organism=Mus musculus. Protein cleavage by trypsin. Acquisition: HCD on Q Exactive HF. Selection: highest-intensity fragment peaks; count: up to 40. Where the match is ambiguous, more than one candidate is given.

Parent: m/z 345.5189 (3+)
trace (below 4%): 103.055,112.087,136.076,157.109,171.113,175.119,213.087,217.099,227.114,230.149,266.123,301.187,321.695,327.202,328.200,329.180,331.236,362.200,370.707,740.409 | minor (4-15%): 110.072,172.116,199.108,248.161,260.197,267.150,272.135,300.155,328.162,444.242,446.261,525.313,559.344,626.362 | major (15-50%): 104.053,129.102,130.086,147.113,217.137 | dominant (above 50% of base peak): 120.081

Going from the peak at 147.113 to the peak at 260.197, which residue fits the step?
That is a gap of 113.084, so it matches leucine or isoleucine (L/I) (residue mass 113.084).

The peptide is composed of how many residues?
The peptide has 8 residues.

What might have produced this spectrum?
FFNTHQLK
Estimated probability: 99%

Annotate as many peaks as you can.
ion	m/z
y1	147.113
y2	260.197
y4	525.313
y5	626.362
y6	740.409
y6++	370.707
y7++	444.242
y1-H2O	129.102
y1-NH3	130.086
a2	267.150
internal HQ	266.123
imm H	110.072
imm F	120.081